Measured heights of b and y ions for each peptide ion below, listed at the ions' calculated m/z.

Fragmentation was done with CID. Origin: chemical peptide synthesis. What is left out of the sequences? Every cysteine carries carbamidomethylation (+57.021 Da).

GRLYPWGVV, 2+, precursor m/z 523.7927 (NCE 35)
415.719 : 1 b7²⁺; 465.253 : 100 b8²⁺; 490.277 : 7 b4; 495.282 : 1 y8²⁺; 557.308 : 7 y5; 773.409 : 3 b6; 830.431 : 3 b7; 929.499 : 6 b8

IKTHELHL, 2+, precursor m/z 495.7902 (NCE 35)
242.186 : 16 b2; 269.161 : 8 y2; 343.234 : 4 b3; 375.201 : 6 y6²⁺; 382.245 : 13 y3; 430.243 : 100 b7²⁺; 439.248 : 84 y7²⁺; 480.293 : 6 b4; 511.287 : 6 y4; 609.336 : 9 b5;
648.346 : 16 y5; 722.420 : 7 b6; 749.394 : 62 y6; 859.478 : 3 b7; 877.489 : 3 y7

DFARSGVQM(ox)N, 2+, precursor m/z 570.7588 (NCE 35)
263.103 : 19 b2; 280.096 : 42 y2; 334.140 : 8 b3; 408.155 : 47 y3; 431.214 : 4 b8²⁺; 439.711 : 23 y8²⁺; 490.241 : 51 b4; 504.732 : 89 b9²⁺; 507.223 : 8 y4; 513.245 : 11 y9²⁺;
564.245 : 8 y5; 577.273 : 5 b5; 634.294 : 18 b6; 651.277 : 41 y6; 733.363 : 100 b7; 807.378 : 19 y7; 861.421 : 58 b8; 878.415 : 22 y8; 1008.457 : 26 b9

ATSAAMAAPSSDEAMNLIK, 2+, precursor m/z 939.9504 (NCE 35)
402.198 : 1 b5; 487.324 : 2 y4; 510.755 : 1 y9²⁺; 533.239 : 1 b6; 604.276 : 5 b7; 618.364 : 2 y5; 673.835 : 3 y13²⁺; 675.313 : 15 b8; 689.401 : 2 y6; 739.355 : 1 y14²⁺;
772.366 : 1 b9; 774.873 : 2 y15²⁺; 818.444 : 3 y7; 853.908 : 2 y17²⁺; 859.398 : 2 b10; 904.432 : 2 y18²⁺; 1020.503 : 3 y9; 1061.457 : 1 b12; 1107.535 : 3 y10; 1190.499 : 1 b13;
1204.588 : 100 y11; 1261.536 : 1 b14; 1275.625 : 29 y12; 1346.662 : 12 y13; 1392.577 : 1 b15; 1477.703 : 5 y14; 1506.620 : 1 b16; 1548.740 : 2 y15; 1619.704 : 2 b17; 1732.788 : 3 b18

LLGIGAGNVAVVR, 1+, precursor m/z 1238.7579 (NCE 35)
373.256 : 4 y3; 397.281 : 2 b4; 444.293 : 20 y4; 454.302 : 10 b5; 525.340 : 11 b6; 543.361 : 24 y5; 582.361 : 4 b7; 657.404 : 17 y6; 696.404 : 20 b8; 714.426 : 28 y7;
785.463 : 24 y8; 795.472 : 40 b9; 842.484 : 40 y9; 866.509 : 28 b10; 955.568 : 40 y10; 965.578 : 46 b11; 1012.590 : 100 y11; 1064.646 : 27 b12; 1125.674 : 22 y12

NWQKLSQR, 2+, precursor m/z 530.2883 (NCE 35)
175.119 : 6 y1; 301.130 : 21 b2; 303.178 : 9 y2; 380.227 : 6 y6²⁺; 390.210 : 70 y3; 429.188 : 30 b3; 473.267 : 42 y7²⁺; 503.294 : 85 y4; 557.283 : 6 b4; 631.389 : 82 y5;
670.367 : 18 b5; 757.399 : 3 b6; 759.447 : 100 y6; 885.458 : 6 b7

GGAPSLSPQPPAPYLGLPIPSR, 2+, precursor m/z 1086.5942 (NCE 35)
359.204 : 7 y3; 483.256 : 3 b6; 569.341 : 22 y5; 570.288 : 15 b7; 592.345 : 1 y11²⁺; 682.425 : 3 y6; 689.398 : 20 y13²⁺; 739.446 : 11 y7; 795.400 : 24 b9; 801.954 : 15 y15²⁺;
845.470 : 14 y16²⁺; 852.530 : 5 y8; 892.452 : 3 b10; 902.012 : 4 y17²⁺; 994.054 : 58 y19²⁺; 1029.573 : 8 y20²⁺; 1060.542 : 15 b12; 1112.646 : 26 y10; 1183.683 : 2 y11; 1280.736 : 8 y12;
1320.658 : 3 b14; 1377.789 : 100 y13; 1433.742 : 7 b15; 1490.764 : 2 b16; 1505.848 : 3 y14; 1602.900 : 75 y15; 1603.848 : 76 b17; 1689.932 : 16 y16; 1803.016 : 1 y17; 1813.985 : 17 b19;
1998.069 : 1 b21